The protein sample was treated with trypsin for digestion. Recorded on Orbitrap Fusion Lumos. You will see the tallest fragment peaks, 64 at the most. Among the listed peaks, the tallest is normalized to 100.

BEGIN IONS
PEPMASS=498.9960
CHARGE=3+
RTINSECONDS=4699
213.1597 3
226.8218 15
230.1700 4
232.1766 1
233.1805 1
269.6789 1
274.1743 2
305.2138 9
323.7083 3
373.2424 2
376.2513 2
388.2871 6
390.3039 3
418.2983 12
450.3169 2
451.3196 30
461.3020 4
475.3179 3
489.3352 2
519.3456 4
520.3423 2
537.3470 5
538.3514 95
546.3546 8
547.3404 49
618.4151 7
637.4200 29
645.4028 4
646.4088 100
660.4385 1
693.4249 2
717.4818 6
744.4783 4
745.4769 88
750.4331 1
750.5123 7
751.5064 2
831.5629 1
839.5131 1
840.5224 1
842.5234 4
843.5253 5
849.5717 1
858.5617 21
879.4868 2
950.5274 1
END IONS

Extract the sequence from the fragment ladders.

The precursor's neutral mass is 1493.966 Da, given m/z 498.9960 and charge 3+.

y series, C-terminal end first, starting from the mass of water plus a proton (19.018):
y1 451.3196: +432.3018 = K(+304.21)
y2 538.3514: +87.0318 = S
y3 637.4200: +99.0686 = V
y5 849.5717: +212.1517 = a gap that could be L/I + V
The whole peptide (MH+) lies 645.40 above the last y ion, matching an unassigned stretch

From the N-terminus, the b series, with one proton (1.007) as its origin:
b1 418.2983: +417.2910 = L/I with the terminal +304.21
b2 547.3404: +129.0421 = E
b3 646.4088: +99.0684 = V
b4 745.4769: +99.0681 = V
b5 858.5617: +113.0848 = L/I
The whole peptide (MH+ - H2O) lies 618.40 above the last b ion, matching a gap that could be K(+304.21) + W

The sequence assigned to this spectrum is [+304.2071]-IEVVLVSK[+304.2071], and its computed mass is 1493.968 Da. The ladders do not distinguish L from I.

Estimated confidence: 99%
Fragment matches: {"y1": 451.32, "y2": 538.35, "y2 2+": 269.68, "y3": 637.42, "y5": 849.57, "b1": 418.30, "b2": 547.34, "b3": 646.41, "b4": 745.48, "b5": 858.56, "y2-H2O": 520.34, "y5-H2O": 831.56, "a1": 390.30, "a2": 519.35, "a3": 618.42, "a4": 717.48, "internal VL": 213.16, "intact tag": 305.21}